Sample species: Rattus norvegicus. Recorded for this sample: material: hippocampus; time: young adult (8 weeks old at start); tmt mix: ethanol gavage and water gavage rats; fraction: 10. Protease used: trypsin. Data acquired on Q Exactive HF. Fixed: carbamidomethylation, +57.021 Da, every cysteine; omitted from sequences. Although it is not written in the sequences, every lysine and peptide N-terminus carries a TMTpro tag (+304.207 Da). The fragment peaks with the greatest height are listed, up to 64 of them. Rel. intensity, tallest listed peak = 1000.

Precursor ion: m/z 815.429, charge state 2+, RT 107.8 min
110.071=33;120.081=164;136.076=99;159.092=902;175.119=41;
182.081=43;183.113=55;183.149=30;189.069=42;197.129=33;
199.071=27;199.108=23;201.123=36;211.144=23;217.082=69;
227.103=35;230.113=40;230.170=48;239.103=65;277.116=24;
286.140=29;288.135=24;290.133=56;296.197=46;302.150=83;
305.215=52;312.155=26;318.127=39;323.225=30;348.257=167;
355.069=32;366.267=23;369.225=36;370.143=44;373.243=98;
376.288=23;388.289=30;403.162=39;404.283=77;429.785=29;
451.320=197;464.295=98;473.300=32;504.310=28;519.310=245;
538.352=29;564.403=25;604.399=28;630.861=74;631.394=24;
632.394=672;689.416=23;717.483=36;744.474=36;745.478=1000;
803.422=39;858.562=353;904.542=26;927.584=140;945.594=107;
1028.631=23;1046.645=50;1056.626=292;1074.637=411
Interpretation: VDIIISEWMGY - 0.99
Elemental formula: C70[13C]7H117N13[15N]2O21S | Matched intensity: 73% | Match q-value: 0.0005 | Observed mass: 1628.843 Da | Termini: one end was not made by the enzyme
Matched peaks: 745.478 -> b4; 159.092 -> imm. W; 632.394 -> b3; 1074.637 -> b7; 858.562 -> b5; 1056.626 -> b7-H2O; 519.310 -> b2; 927.584 -> b6-H2O; 945.594 -> b6; 136.076 -> imm. Y; 404.283 -> b1; 217.082 -> internal-SE; 239.103 -> y2; 290.133 -> internal-WM-CO; 183.113 -> internal-IS-H2O; 305.215 -> whole tag; 1046.645 -> a7; 370.143 -> y3; 182.081 -> y1; 189.069 -> internal-MG; 403.162 -> internal-SEW; 318.127 -> internal-WM; 717.483 -> a4; 201.123 -> internal-IS; 604.399 -> a3; 199.071 -> internal-SE-H2O; 376.288 -> a1